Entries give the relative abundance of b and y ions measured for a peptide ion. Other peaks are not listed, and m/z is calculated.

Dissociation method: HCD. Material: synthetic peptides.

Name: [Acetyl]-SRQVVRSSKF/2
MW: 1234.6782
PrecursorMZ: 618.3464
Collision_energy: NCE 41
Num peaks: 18
166.086 38 y(1)
286.151 100 b(2)
294.181 37 y(2)
381.213 14 y(3)
384.727 36 b(6)²⁺
414.210 15 b(3)
428.243 8 b(7)²⁺
468.245 19 y(4)
471.759 24 b(8)²⁺
513.278 51 b(4)
535.807 97 b(9)²⁺
612.346 48 b(5)
624.346 19 y(5)
723.415 44 y(6)
768.448 15 b(6)
822.483 36 y(7)
942.512 24 b(8)
950.542 37 y(8)

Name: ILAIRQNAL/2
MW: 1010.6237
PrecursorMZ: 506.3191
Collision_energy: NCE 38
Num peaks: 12
132.102 5 y(1)
203.139 2 y(2)
227.175 19 b(2)
298.213 5 b(3)
567.398 2 b(5)
601.342 12 y(5)
695.456 2 b(6)
714.426 15 y(6)
785.463 100 y(7)
809.499 6 b(7)
880.536 2 b(8)
898.547 32 y(8)

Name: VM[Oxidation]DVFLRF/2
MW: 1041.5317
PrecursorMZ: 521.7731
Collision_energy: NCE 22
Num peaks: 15
166.086 45 y(1)
247.111 38 b(2)
322.187 11 y(2)
362.138 20 b(3)
435.271 10 y(3)
439.234 23 b(7)²⁺
461.206 16 b(4)
472.239 30 y(7)²⁺
582.340 40 y(4)
608.275 4 b(5)
681.408 15 y(5)
721.359 3 b(6)
796.435 100 y(6)
877.460 4 b(7)
943.471 14 y(7)

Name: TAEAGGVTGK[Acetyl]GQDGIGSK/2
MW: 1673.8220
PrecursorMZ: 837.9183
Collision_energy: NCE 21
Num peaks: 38
147.113 6 y(1)
173.092 10 b(2)
234.145 7 y(2)
291.166 43 y(3)
302.135 13 b(3)
373.172 19 b(4)
404.250 3 y(4)
430.193 8 b(5)
461.272 14 y(5)
487.215 9 b(6)
545.280 1 y(11)²⁺
576.299 11 y(6)
586.283 47 b(7)
594.815 1 y(12)²⁺
623.325 1 y(13)²⁺
651.836 11 y(14)²⁺
687.355 64 y(15)²⁺
704.357 5 y(7)
744.352 6 b(9)
751.876 45 y(16)²⁺
761.379 58 y(8)
787.394 3 y(17)²⁺
914.458 29 b(10)
931.484 13 y(9)
971.479 4 b(11)
988.506 59 y(10)
1089.553 100 y(11)
1099.538 7 b(12)
1188.622 13 y(12)
1214.565 10 b(13)
1245.643 22 y(13)
1271.586 3 b(14)
1302.665 32 y(14)
1373.702 11 y(15)
1384.670 23 b(15)
1441.692 4 b(16)
1502.745 2 y(16)
1528.724 3 b(17)

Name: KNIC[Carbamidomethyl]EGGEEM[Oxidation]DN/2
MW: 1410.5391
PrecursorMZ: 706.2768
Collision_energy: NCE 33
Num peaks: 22
133.061 25 y(1)
243.145 21 b(2)
248.088 36 y(2)
356.229 93 b(3)
395.123 46 y(3)
444.698 7 b(8)²⁺
509.219 14 b(9)²⁺
516.260 53 b(4)
524.166 9 y(4)
582.737 8 b(10)²⁺
640.250 4 b(11)²⁺
645.302 80 b(5)
702.324 25 b(6)
710.230 5 y(6)
759.345 29 b(7)
767.251 13 y(7)
888.388 100 b(8)
896.294 6 y(8)
1017.431 97 b(9)
1056.324 5 y(9)
1164.466 15 b(10)
1279.493 5 b(11)

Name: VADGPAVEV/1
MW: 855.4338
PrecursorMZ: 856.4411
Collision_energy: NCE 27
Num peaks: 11
286.140 1 b(3)
343.161 4 b(4)
346.197 4 y(3)
440.214 36 b(5)
511.251 73 b(6)
514.287 31 y(5)
571.309 16 y(6)
610.320 100 b(7)
686.336 10 y(7)
739.362 44 b(8)
757.373 3 y(8)

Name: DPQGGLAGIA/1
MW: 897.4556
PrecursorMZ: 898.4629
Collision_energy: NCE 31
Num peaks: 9
213.087 6 b(2)
331.198 8 y(4)
341.146 18 b(3)
398.167 14 b(4)
455.188 62 b(5)
568.273 85 b(6)
639.310 83 b(7)
696.331 100 b(8)
809.415 40 b(9)

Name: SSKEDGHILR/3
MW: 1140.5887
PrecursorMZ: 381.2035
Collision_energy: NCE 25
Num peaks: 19
175.071 26 b(2)
175.119 33 y(1)
269.677 30 y(4)²⁺
288.203 48 y(2)
298.187 56 y(5)²⁺
355.701 26 y(6)²⁺
371.162 30 b(7)²⁺
401.287 100 y(3)
420.222 41 y(7)²⁺
432.209 4 b(4)
484.270 74 y(8)²⁺
527.786 33 y(9)²⁺
538.346 7 y(4)
547.236 19 b(5)
595.367 19 y(5)
604.257 7 b(6)
710.394 22 y(6)
741.316 15 b(7)
839.437 22 y(7)

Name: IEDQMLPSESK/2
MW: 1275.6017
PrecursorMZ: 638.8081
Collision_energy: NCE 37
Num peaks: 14
147.113 4 y(1)
234.145 17 y(2)
243.134 23 b(2)
358.161 6 b(3)
363.187 6 y(3)
450.219 10 y(4)
486.219 2 b(4)
547.272 100 y(5)
617.260 3 b(5)
660.356 21 y(6)
791.397 10 y(7)
919.455 3 y(8)
1034.482 10 y(9)
1163.525 4 y(10)

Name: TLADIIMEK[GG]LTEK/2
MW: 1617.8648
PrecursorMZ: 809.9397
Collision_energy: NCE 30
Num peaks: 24
147.113 8 y(1)
215.139 53 b(2)
276.155 6 y(2)
286.176 16 b(3)
377.203 18 y(3)
401.203 50 b(4)
490.287 12 y(4)
496.758 2 y(7)²⁺
514.287 31 b(5)
553.300 5 y(8)²⁺
609.842 3 y(9)²⁺
627.371 8 b(6)
667.355 4 y(10)²⁺
702.874 19 y(11)²⁺
732.425 19 y(5)
758.412 2 b(7)
759.416 3 y(12)²⁺
861.468 35 y(6)
992.508 96 y(7)
1105.592 100 y(8)
1129.592 4 b(9)
1218.676 19 y(9)
1333.703 25 y(10)
1404.740 34 y(11)

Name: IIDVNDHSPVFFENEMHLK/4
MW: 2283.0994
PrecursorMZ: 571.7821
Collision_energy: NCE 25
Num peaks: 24
147.113 4 y(1)
227.175 14 b(2)
260.197 2 y(2)
342.202 2 b(3)
397.256 1 y(3)
450.716 1 y(7)²⁺
524.250 6 y(8)²⁺
528.296 3 y(4)
545.780 1 b(10)²⁺
597.784 7 y(9)²⁺
615.286 4 y(15)³⁺
648.309 7 y(16)³⁺
657.339 4 y(5)
686.651 100 y(17)³⁺
695.845 3 y(11)²⁺
724.346 45 y(18)³⁺
739.361 2 y(12)²⁺
771.382 11 y(6)
865.404 4 y(14)²⁺
900.424 10 y(7)
922.425 5 y(15)²⁺
1029.473 2 y(17)²⁺
1047.493 6 y(8)
1194.561 2 y(9)